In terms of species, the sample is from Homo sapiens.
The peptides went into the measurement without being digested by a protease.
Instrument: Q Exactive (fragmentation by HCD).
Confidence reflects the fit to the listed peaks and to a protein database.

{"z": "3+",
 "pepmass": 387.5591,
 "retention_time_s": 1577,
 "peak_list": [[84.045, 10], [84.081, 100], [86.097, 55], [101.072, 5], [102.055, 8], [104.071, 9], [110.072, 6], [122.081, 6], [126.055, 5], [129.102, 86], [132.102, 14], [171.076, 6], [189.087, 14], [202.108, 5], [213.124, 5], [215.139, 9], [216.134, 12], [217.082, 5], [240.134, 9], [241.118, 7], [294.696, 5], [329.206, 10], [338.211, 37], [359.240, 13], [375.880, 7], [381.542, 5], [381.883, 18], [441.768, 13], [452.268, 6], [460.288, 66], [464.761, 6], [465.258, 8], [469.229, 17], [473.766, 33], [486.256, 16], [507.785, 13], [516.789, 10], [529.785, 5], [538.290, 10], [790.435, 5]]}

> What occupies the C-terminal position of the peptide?
Alanine, written A.

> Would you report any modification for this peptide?
No, none.

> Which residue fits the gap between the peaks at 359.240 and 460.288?
It works out to 101.048, which fits threonine (T) (residue mass 101.048).

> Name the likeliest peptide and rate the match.
KELDSKTIRA
Conf.: 99%
Lower-ranked matches: nothing close

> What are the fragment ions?
84.05 [Imm-E-H2O] | 84.08 [Imm-K-NH3] | 86.10 [Imm-L/I] | 102.06 [Imm-E] | 215.14 [int(TI)] | 216.13 [int(SK)] | 240.13 [b2-H2O] | 241.12 [b2-NH3] | 294.70 [y5++] | 329.21 [y6-H2O++] | 338.21 [y6++] | 359.24 [y3] | 381.88 [parent-NH3+++] | 452.27 [y8++] | 460.29 [y4] | 469.23 [b4-NH3] | 486.26 [b4] | 507.79 [y9-H2O++] | 516.79 [y9++] | 790.44 [y7]